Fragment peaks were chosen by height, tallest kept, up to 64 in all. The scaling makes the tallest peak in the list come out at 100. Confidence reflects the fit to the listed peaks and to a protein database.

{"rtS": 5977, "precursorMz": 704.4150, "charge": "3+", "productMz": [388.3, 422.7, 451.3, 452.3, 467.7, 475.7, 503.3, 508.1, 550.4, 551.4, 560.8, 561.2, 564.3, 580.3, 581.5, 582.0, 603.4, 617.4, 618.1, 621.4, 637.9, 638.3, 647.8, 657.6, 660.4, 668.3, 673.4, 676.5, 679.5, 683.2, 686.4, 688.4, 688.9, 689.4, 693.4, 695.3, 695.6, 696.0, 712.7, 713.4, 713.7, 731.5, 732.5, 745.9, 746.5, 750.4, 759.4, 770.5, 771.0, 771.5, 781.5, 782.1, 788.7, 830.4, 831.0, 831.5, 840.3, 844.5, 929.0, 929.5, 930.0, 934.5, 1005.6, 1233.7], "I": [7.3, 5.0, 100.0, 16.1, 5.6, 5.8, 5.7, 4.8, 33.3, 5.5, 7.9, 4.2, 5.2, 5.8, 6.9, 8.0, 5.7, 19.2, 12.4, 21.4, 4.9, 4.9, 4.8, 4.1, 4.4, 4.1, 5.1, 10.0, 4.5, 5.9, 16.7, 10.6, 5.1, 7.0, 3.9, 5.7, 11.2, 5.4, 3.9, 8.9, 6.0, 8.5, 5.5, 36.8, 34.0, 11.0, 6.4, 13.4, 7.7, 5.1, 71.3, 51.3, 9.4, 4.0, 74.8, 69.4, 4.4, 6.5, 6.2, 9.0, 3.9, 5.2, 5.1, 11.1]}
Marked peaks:
451.3	y1
550.4	y2
621.4	y3
580.3	b2
679.5	b3
934.5	b6
1005.6	b7
503.3	b7 2+
1233.7	b9
617.4	b9 2+
745.9	b11 2+
781.5	b12 2+
831.0	b13 2+
603.4	y3-H2O
750.4	b4 or y4
452.3	y1 isotope
551.4	y2 isotope
Peptide call: [+304.2071]-QFVAALADLQEAVK[+304.2071], probability 0.99
Modifications: a TMTpro tag on the N-terminus and a TMTpro tag on K14 | Chemical formula: C84[13C]14H161N19[15N]4O27 | Error: -2.4 ppm | Intensity explained: 49% | Bonds covered: 8 of 13 | From protein: Protein TANC1 (TANC1, Q9C0D5) | Residues: 1385-1398 | Residues whose order the peaks leave open: Q1-F2, A4-L6, D8-L9, Q10-E11

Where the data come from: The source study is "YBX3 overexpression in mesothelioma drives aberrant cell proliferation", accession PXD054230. The analysed material came from Homo sapiens. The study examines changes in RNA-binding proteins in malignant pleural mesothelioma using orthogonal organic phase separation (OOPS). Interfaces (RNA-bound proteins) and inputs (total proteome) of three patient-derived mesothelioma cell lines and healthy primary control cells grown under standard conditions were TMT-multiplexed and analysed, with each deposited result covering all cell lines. The sample: material: cultured cells; mixed conditions: mesothelioma patient-derived cell lines 7T, 8T, 13T and healthy primary control cells. Enzymatic digestion was performed using trypsin. Which instrument and fragmentation? Orbitrap Fusion Lumos and CID. The fragment scans are low resolution (about ±0.5 m/z).